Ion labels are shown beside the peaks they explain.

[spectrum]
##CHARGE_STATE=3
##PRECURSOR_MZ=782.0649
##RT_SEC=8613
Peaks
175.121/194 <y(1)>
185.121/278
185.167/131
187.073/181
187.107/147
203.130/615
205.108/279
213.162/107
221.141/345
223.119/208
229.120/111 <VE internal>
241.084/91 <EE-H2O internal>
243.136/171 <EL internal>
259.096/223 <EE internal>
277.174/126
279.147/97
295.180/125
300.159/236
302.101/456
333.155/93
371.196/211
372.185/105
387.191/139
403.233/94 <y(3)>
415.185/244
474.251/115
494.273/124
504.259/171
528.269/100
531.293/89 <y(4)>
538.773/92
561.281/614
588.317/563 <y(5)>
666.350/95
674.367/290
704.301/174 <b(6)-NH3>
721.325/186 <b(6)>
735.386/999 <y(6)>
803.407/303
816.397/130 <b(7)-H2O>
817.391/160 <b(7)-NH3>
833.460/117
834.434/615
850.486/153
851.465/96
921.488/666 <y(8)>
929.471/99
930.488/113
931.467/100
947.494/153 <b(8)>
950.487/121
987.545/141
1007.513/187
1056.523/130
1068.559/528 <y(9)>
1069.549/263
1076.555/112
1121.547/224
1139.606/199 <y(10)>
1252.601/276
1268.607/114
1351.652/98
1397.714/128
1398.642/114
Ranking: {"QYVSNELLEEAFSVFGQVER": 0.99}
Modifications: none
Calculated mass: 2343.1383 Da
Precursor error: +14.7 ppm
Intensity explained: 34%
Backbone bonds with an ion: 10 of 19
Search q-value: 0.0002
Source protein: Non-POU domain-containing octamer-binding protein (NONO, Q15233)
Position in protein: 157-176
Organism: Homo sapiens
Cleavage: one end was not made by the enzyme

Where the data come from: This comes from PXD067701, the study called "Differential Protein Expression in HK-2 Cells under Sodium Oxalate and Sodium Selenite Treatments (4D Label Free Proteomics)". Organism: Homo sapiens. Sample details: strain: HK-2; material: cells. The enzyme used for digestion was trypsin. MS2 spectra: HCD, acquired on Q Exactive.